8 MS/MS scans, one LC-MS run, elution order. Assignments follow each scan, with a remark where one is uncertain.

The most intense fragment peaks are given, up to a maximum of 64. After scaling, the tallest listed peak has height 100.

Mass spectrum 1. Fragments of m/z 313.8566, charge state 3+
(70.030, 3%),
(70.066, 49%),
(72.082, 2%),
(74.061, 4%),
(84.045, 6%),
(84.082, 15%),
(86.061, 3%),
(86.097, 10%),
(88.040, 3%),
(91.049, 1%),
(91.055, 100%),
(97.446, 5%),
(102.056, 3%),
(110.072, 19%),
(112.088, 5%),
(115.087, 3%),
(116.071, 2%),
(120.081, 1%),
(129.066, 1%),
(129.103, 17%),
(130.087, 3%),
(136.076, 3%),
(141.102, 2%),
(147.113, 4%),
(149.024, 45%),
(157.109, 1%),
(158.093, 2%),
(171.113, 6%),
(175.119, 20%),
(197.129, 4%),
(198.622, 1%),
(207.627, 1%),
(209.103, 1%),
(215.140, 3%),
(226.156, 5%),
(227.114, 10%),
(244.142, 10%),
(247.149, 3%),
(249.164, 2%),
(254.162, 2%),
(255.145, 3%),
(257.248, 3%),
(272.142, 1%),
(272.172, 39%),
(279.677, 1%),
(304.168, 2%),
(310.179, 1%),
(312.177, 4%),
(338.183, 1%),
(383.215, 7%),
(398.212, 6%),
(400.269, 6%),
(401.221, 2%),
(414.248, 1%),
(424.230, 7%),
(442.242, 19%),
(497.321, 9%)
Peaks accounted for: no ion series assigned
Best candidate: no peptide assigned

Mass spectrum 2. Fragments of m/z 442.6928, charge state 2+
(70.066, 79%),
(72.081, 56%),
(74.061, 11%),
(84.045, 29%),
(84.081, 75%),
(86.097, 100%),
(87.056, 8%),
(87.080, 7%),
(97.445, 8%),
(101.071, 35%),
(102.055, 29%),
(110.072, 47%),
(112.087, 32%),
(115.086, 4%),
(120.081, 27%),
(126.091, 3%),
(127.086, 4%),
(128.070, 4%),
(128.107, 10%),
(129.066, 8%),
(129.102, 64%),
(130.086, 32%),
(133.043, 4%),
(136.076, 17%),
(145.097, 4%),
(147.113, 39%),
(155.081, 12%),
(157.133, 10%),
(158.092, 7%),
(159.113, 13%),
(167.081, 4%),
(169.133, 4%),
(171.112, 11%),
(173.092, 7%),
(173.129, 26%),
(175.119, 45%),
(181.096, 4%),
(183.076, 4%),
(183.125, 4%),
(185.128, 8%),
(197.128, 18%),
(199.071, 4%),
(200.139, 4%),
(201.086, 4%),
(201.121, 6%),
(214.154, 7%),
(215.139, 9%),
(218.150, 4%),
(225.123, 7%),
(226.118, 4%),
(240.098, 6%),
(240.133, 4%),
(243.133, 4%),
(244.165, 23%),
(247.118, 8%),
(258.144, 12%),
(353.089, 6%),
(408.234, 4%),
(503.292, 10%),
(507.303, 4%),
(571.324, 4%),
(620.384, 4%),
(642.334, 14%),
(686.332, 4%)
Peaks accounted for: no ion series assigned
Best candidate: none found

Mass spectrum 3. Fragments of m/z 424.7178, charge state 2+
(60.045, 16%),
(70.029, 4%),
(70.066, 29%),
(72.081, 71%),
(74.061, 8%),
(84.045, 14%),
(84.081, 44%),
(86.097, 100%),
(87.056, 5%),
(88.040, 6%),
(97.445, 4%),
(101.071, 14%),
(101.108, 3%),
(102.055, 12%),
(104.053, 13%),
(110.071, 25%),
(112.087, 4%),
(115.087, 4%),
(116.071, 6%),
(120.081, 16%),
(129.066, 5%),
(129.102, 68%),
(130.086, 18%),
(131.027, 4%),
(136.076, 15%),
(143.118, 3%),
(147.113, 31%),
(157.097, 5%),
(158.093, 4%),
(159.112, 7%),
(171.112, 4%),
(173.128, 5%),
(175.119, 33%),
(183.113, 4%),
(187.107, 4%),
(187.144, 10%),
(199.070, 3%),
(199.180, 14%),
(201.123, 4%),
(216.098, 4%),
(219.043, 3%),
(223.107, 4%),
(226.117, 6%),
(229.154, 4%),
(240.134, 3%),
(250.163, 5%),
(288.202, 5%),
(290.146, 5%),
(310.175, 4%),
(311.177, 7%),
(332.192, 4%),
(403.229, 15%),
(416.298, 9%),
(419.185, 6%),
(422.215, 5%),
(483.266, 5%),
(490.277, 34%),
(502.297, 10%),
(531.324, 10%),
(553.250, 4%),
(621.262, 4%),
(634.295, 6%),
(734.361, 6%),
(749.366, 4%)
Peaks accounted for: no ion series assigned
Best candidate: unidentified

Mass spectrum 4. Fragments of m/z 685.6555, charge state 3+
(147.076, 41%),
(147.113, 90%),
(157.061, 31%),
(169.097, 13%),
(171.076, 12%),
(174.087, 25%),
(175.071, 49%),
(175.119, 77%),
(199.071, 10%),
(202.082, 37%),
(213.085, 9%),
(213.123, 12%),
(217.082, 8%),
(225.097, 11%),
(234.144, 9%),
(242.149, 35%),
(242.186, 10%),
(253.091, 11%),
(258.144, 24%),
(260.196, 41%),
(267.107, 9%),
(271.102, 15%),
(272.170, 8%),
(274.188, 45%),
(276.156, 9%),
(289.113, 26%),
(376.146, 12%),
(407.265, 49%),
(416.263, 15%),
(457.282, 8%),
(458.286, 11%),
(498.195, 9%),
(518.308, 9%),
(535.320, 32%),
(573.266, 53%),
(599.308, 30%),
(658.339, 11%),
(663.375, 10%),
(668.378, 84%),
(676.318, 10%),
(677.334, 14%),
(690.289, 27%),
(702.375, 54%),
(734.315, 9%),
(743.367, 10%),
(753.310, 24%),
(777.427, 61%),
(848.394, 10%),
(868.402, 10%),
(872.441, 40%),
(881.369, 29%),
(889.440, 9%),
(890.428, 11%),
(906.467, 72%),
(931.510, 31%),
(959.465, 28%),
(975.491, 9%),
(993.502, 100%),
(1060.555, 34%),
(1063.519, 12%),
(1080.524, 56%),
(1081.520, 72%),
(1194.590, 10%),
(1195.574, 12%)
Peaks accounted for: no ion series assigned
Best candidate: none found
A peptide near this m/z would explain some peaks: SSNSSENQQFLK (2+), giving 147.113 y(1); 175.071 b(2); 260.196 y(2); 289.113 b(3); 376.146 b(4); 407.265 y(3); 535.320 y(4); 777.427 y(6); 906.467 y(7); 993.502 y(8)

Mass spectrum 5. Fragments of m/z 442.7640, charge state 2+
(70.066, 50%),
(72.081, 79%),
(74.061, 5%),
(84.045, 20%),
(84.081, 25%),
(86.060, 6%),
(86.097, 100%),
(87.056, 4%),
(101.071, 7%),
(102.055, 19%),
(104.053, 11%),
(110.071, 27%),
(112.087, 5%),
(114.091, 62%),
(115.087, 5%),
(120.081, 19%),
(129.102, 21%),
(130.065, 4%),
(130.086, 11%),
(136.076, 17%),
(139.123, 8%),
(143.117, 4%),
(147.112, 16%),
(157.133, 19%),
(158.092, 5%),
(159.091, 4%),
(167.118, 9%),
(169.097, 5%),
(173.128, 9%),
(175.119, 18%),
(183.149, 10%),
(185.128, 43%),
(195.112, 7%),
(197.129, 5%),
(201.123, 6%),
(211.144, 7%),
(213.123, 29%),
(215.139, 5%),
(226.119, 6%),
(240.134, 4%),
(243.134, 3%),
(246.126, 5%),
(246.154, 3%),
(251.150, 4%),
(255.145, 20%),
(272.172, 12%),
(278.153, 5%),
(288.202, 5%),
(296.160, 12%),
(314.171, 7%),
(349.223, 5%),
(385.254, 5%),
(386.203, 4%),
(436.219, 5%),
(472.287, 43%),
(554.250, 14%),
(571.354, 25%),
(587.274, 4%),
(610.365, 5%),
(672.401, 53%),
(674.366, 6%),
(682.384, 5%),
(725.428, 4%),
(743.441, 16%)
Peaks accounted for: no ion series assigned
Best candidate: not identified

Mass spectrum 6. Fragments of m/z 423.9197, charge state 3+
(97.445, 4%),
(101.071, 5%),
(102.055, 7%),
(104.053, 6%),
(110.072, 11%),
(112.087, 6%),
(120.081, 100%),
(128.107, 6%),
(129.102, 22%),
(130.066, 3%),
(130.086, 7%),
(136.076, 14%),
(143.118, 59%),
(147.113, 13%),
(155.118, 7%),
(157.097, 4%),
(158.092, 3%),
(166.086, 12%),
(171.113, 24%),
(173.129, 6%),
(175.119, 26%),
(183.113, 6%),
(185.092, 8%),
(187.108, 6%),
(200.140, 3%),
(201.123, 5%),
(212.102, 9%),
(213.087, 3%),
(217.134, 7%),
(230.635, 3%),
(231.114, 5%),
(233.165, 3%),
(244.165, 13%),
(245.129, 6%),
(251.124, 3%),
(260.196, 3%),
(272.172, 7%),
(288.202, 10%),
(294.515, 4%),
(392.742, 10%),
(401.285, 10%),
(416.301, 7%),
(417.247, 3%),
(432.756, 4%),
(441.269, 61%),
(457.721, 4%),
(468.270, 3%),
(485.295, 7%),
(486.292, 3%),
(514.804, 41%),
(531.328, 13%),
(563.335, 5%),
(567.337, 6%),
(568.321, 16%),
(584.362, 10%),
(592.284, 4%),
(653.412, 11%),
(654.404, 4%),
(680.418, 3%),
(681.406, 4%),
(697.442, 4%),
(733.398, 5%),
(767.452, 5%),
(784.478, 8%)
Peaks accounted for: 129.102 y(1)-18; 147.113 y(1); 244.165 y(2); 392.742 b(7)^2; 584.362 b(5); 784.478 b(7); 102.055 imm(E); 130.086 y(1)-17; 187.108 y(3)^2; 112.087 imm(R-17); 767.452 b(7)-17; 697.442 b(6); 486.292 y(4); 680.418 b(6)-17
Best candidate: KLGERLSLEPK
Posterior probability: 0.60
Other candidates: none of these, probability 0.40

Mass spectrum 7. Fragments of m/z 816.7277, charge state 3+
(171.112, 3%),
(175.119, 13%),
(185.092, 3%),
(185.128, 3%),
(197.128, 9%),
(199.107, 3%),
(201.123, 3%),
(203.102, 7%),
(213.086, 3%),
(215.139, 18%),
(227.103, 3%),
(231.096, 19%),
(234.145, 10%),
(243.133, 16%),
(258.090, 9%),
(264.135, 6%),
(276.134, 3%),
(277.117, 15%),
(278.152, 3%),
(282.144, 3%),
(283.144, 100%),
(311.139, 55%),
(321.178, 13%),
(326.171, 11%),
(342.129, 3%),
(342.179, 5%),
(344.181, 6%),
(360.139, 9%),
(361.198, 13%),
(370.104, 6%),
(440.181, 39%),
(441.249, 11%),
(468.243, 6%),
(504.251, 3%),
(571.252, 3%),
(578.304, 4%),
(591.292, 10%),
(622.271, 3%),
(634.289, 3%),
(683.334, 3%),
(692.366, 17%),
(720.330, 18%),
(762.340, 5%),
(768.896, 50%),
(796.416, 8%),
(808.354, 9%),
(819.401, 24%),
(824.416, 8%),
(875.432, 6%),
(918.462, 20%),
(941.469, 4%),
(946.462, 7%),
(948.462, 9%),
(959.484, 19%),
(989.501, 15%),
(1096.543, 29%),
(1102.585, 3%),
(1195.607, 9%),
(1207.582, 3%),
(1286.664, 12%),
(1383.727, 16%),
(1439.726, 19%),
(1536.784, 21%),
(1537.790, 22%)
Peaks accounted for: 283.144 a(2); 311.139 b(2); 768.896 y(13)^2; 440.181 b(3); 1096.543 y(9); 1537.790 y(13) M+1; 1536.784 y(13); 959.484 y(8); 1439.726 y(12); 231.096 internal-TE; 215.139 internal-IT; 243.133 internal-EI; 277.117 internal-FE; 321.178 y(3); 441.249 internal-PPFV; 326.171 internal-EIT-18; 234.145 y(2); 948.462 y(16)^2; 360.139 internal-TEE; 197.128 internal-IT-18; 1195.607 y(10); 824.416 y(14)-18^2; 796.416 y(7); 203.102 internal-TE-28; 468.243 y(4); 344.181 internal-EIT; 342.179 internal-PPF; 578.304 internal-PPFVH; 941.469 y(8)-18; 683.334 y(6); 227.103 internal-EP; 213.086 internal-TE-18; 199.107 internal-EP-28; 342.129 internal-TEE-18
Best candidate: YFEITEEPPFVHYLNTFSSK
Posterior probability: 0.99

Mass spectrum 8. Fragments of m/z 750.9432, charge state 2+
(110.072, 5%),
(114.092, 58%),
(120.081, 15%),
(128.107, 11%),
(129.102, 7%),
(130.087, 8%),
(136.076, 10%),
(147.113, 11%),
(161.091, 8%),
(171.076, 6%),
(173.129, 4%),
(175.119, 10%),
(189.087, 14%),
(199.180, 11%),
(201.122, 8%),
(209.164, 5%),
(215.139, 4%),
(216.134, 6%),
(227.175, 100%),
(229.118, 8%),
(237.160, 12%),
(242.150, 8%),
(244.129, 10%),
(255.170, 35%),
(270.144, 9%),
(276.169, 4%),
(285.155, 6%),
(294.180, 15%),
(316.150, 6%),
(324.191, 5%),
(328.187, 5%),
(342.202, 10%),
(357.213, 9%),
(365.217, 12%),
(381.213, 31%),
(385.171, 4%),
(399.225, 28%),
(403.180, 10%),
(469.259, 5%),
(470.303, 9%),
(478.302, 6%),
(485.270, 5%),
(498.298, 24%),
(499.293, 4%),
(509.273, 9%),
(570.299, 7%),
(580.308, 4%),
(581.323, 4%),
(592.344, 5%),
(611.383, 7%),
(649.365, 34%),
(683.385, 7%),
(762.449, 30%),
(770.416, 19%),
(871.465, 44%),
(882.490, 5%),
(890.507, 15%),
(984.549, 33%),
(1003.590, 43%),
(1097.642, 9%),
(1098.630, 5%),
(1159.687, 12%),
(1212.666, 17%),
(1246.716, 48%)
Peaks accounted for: no ion series assigned
Best candidate: not identified

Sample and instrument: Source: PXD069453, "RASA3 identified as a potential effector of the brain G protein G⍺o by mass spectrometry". Material from Mus musculus was analysed. Whole brain lysate pretreated with GDP or GTPγS; anti-Gαo or control IgG crosslinked-bead IP; short SDS-PAGE gel plug, in-gel trypsin digestion; nanoACQUITY UPLC C18, Q Exactive Plus DDA HCD. The sample: material: whole brain lysate immunoprecipitate; treatment: anti-Gαo IP, GTPγS; dose: 100 µM nucleotide; extract: gel plug in-gel tryptic digest. The peptides come from proteins digested with trypsin. How were the spectra acquired? On Q Exactive Plus, using HCD.